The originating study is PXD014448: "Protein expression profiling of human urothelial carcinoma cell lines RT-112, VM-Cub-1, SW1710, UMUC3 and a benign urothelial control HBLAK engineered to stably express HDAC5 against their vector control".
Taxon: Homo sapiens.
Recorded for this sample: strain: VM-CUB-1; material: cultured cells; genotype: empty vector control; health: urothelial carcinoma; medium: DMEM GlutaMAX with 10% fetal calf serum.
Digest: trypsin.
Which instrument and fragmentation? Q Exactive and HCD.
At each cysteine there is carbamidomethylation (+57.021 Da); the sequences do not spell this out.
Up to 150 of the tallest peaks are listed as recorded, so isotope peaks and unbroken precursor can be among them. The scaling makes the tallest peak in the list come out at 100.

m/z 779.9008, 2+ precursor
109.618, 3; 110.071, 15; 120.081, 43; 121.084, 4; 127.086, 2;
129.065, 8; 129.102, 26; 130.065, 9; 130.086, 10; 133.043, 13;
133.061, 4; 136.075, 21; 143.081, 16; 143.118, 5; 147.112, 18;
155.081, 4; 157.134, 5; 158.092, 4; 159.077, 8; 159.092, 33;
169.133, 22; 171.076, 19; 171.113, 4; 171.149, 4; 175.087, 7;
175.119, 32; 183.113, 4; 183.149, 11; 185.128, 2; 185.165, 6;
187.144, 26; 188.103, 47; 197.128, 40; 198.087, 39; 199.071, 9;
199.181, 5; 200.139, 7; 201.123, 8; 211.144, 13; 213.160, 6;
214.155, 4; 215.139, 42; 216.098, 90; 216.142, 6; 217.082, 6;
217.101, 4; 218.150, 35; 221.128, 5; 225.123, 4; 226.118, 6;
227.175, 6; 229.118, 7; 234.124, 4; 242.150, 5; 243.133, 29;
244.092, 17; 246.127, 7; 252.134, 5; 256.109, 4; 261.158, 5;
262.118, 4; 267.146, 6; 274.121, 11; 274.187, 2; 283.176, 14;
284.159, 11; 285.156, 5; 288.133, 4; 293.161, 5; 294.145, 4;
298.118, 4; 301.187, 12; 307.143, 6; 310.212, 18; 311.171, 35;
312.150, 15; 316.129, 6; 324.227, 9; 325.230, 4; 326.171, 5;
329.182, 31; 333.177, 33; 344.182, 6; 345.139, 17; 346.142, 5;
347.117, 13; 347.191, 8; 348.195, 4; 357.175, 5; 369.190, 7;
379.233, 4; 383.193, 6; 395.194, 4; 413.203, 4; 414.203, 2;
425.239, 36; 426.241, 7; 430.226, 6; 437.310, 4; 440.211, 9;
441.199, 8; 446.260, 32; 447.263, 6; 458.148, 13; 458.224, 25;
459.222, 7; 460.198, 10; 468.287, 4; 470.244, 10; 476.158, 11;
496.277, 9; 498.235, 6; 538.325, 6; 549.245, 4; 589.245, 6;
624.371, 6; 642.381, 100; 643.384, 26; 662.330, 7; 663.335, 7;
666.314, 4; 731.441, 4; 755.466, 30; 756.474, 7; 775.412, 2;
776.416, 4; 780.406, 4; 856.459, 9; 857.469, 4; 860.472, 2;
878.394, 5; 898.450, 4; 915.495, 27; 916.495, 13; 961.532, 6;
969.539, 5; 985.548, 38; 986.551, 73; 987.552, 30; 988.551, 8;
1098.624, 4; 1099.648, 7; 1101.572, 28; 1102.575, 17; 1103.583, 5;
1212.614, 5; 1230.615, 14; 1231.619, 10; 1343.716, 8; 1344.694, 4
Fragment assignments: 147.11 [y1 +K], 218.15 [y2 +A], 333.18 [y3 +D], 446.26 [y4 +I], 642.38 [y6 +PV], 755.47 [y7 +L], 915.50 [y8 +C], 1101.57 [y9 +W], 1230.62 [y10 +E], 216.10 [b2 +NT], 329.18 [b3 +L], 458.22 [b4 +E], 129.10 [y1-H2O], 130.09 [y1-NH3], 200.14 [y2-H2O], 201.12 [y2-NH3], 624.37 [y6-H2O], 1212.61 [y10-H2O], 198.09 [b2-H2O], 199.07 [b2-NH3], 311.17 [b3-H2O], 440.21 [b4-H2O], 441.20 [b4-NH3], 188.10 [a2], 301.19 [a3], 430.23 [a4], 169.13 [PV-CO internal], 183.15 [LP-CO internal], 185.17 [VI-CO internal], 197.13 [PV internal], 211.14 [LP internal], 213.16 [VI internal], 225.12 [LE-H2O internal], 229.12 [ID internal], 243.13 [LE internal], 246.13 [CL-CO internal], 274.12 [CL internal], 288.13 [EW-CO internal], 298.12 [EW-H2O internal], 310.21 [LPV internal], 316.13 [EW internal], 326.17 [TLE-H2O internal], 344.18 [TLE internal], 347.12 [WC internal], 425.24 [PVID internal], 458.15 [EWC-H2O internal], 460.20 [WCL internal], 470.24 [CLPV internal], 476.16 [EWC internal], 496.28 [PVIDA internal], 589.25 [LEWC internal], 133.04 [imm. C(cam)], 159.09 [imm. W], 217.10 [b2 iso1], 426.24 [PVID internal iso1], 447.26 [y4 iso1], 643.38 [y6 iso1], 756.47 [y7 iso1], 916.50 [y8 iso1], 1102.58 [y9 iso1], 1103.58 [y9 iso2], 1231.62 [y10 iso1]
Suggested sequence: NTLEWCLPVIDAK
Reliability: 0.99
Lower-ranked matches: n/a
PTMs: only the fixed ones | Chemical formula: C70H111N17O21S | Theoretical neutral mass: 1557.7861 Da | Explained intensity: 59% | Organism: Homo sapiens | Order taken from the database: N1-T2, P8-V9
Another precursor seems to contribute: LTDQLPLIIVCDR/2 at m/z 778.43, with 175.12 [y1], 215.14 [b2], 549.25 [y4], 662.33 [y5], 775.41 [y6], 985.55 [y8]